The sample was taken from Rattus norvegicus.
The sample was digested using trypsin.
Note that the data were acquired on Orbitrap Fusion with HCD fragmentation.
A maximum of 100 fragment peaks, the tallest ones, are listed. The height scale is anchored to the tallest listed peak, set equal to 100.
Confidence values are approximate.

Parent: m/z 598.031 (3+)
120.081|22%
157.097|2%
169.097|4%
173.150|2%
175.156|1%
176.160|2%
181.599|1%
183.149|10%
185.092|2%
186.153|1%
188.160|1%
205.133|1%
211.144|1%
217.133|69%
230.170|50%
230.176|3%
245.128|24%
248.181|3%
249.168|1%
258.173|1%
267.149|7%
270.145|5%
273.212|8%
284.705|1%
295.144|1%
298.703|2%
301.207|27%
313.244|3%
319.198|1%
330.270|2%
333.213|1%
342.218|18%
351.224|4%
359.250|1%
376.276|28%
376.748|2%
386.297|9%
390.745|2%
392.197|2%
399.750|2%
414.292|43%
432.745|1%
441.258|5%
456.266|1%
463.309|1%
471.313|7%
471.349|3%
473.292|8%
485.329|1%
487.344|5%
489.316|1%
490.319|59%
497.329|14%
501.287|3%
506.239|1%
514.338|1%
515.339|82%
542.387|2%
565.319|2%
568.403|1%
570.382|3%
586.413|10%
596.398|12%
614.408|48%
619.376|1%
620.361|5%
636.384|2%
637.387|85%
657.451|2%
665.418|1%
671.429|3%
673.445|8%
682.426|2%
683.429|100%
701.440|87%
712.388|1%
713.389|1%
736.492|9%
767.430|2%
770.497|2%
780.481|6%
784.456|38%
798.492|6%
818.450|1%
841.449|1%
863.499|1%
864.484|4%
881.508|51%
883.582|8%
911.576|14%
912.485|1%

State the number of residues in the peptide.
12 residues long.

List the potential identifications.
[TMT6plex]-AITVSPIPFFNK[TMT6plex]
Probability correct: 99%

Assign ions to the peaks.
imm(F) = 120.081; internal SP-CO = 157.097; internal PI-CO = 183.149; internal SP = 185.092; internal PI = 211.144; internal PF-CO = 217.133; intact tag = 230.170; internal PF = 245.128; internal FF-CO = 267.149; a1 = 273.212; internal FF = 295.144; b1 = 301.207; y3++ = 319.198; y1-NH3 = 359.250; y1 = 376.276; a2 = 386.297; internal PFF = 392.197; b2 = 414.292; y5-NH3++ = 432.745; y5++ = 441.258; y2-NH3 = 473.292; a3 = 487.344; y2 = 490.319; b3-H2O = 497.329; internal PFFN = 506.239; b3 = 515.339; a4 = 586.413; b4-H2O = 596.398; b4 = 614.408; y3-H2O = 619.376; y3-NH3 = 620.361; y3 = 637.387; a5 = 673.445; b5-H2O = 683.429; b5 = 701.440; y4-NH3 = 767.430; a6 = 770.497; b6-H2O = 780.481; y4 = 784.456; b6 = 798.492; y5-NH3 = 864.484; y5 = 881.508; a7 = 883.582; b7 = 911.576